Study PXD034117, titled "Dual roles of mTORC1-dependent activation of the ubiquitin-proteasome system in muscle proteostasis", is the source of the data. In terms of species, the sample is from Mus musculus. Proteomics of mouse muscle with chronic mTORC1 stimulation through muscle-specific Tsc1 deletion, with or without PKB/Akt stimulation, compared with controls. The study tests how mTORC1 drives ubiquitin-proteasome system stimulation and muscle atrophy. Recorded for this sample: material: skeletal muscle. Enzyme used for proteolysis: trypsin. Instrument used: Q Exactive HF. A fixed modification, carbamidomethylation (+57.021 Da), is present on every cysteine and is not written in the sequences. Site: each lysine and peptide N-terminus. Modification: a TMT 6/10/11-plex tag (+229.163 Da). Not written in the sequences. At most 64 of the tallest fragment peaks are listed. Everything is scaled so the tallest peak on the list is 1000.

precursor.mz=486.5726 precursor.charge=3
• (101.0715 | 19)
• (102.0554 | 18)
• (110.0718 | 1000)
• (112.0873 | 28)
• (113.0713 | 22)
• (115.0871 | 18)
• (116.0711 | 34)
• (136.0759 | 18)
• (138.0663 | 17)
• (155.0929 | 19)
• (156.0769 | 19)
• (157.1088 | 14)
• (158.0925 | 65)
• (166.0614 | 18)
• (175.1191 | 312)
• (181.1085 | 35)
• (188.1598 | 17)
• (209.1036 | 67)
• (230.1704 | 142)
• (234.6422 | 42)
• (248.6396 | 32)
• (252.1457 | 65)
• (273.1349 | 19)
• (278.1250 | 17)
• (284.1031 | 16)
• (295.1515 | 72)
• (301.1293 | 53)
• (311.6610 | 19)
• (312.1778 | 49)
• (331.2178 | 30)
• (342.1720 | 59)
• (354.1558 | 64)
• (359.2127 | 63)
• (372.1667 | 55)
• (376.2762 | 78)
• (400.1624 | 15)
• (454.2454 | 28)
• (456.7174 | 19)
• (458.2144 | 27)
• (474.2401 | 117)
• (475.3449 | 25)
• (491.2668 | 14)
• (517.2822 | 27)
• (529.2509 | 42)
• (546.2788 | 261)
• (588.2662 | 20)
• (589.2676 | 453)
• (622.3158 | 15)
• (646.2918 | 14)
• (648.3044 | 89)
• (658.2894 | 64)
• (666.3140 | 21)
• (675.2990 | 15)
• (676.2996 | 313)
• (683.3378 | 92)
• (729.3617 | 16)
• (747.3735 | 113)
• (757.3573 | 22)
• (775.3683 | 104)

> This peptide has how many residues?
10 residues.

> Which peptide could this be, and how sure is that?
EDDSVHAYHR
Conf.: 99%

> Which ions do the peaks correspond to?
102.0554	immonium E
110.0718	immonium H
112.0873	immonium R-NH3
136.0759	immonium Y
157.1088	y1-H2O
158.0925	y1-NH3
175.1191	y1
181.1085	internal-HA-CO
209.1036	internal-HA
230.1704	cleaved tag
273.1349	internal-YH-CO
295.1515	y2-NH3
301.1293	internal-YH
312.1778	y2
331.2178	a1
342.1720	y5++
359.2127	b1
372.1667	internal-HAY
456.7174	b6++
458.2144	y3-NH3
474.2401	b2
529.2509	y4-NH3
546.2788	y4
589.2676	b3
648.3044	a4
658.2894	b4-H2O
666.3140	y5-NH3
676.2996	b4
683.3378	y5
747.3735	a5
757.3573	b5-H2O
775.3683	b5

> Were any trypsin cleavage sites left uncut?
None were missed.

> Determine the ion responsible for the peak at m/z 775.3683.
The peak at m/z 775.3683 is assigned to b5, which represents the first 5 residues (EDDSV), charge 1+.